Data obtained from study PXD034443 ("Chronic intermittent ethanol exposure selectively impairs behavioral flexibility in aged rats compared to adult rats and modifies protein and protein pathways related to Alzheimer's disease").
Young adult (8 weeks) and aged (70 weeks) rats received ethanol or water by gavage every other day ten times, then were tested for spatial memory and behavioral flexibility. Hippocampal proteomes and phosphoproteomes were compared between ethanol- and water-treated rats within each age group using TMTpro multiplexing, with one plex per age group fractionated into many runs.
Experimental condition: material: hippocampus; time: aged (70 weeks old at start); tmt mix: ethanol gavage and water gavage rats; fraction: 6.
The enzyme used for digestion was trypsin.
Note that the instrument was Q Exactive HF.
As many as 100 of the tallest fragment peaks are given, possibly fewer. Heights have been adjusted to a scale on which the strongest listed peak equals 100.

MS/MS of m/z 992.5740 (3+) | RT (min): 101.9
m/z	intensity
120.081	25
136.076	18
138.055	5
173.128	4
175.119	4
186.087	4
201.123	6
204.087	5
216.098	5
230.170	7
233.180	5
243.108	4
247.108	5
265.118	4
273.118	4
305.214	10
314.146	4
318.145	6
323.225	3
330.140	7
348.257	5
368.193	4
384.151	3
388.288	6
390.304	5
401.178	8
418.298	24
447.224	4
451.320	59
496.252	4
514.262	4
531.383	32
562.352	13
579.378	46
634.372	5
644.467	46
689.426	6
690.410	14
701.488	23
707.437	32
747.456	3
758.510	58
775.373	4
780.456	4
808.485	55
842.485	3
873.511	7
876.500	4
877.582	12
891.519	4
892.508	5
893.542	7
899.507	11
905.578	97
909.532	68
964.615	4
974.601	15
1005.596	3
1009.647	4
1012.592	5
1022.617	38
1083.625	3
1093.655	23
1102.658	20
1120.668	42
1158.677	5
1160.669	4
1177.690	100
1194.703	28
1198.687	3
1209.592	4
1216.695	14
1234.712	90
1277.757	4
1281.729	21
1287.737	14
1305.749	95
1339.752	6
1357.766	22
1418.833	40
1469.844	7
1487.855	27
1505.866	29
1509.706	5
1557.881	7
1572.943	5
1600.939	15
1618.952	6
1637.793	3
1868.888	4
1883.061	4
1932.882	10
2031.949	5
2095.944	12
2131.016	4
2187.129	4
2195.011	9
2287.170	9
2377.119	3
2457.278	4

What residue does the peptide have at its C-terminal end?
That is lysine (K).

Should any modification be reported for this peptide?
Yes. Mods: a TMTpro tag on the N-terminus and a TMTpro tag on K23.

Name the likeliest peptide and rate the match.
[TMTpro]-IILGGFSQGGALSLYTALTTQQK[TMTpro] [99%]

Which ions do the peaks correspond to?
451.32 = y1, 579.38 = y2, 707.44 = y3, 808.49 = y4, 909.53 = y5, 1022.62 = y6, 1093.66 = y7, 1194.70 = y8, 1357.77 = y9, 1557.88 = y11, 418.30 = b1, 531.38 = b2, 644.47 = b3, 701.49 = b4, 758.51 = b5, 905.58 = b6, 1120.67 = b8, 1177.69 = b9, 1234.71 = b10, 1305.75 = b11, 1418.83 = b12, 1505.87 = b13, 1618.95 = b14, 1883.06 = b16, 562.35 = y2-NH3, 689.43 = y3-H2O, 690.41 = y3-NH3, 891.52 = y5-H2O, 892.51 = y5-NH3, 1005.60 = y6-NH3, 1339.75 = y9-H2O, 974.60 = b7-H2O, 1102.66 = b8-H2O, 1160.67 = b9-NH3, 1216.70 = b10-H2O, 1287.74 = b11-H2O, 1487.86 = b13-H2O, 1600.94 = b14-H2O, 390.30 = a1, 877.58 = a6, 1277.76 = a11, 173.13 = internal LS-CO, 186.09 = internal QG, 201.12 = internal LS, 216.10 = internal SQ, 243.11 = internal QGG, 247.11 = internal YT-H2O, 265.12 = internal YT, 273.12 = internal SQG, 314.15 = internal QGGA, 330.14 = internal SQGG, 120.08 = imm(F), 136.08 = imm(Y), 305.21 = cleaved tag

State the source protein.
Acyl-protein thioesterase 1 (Lypla1, P70470), residues 113 to 135.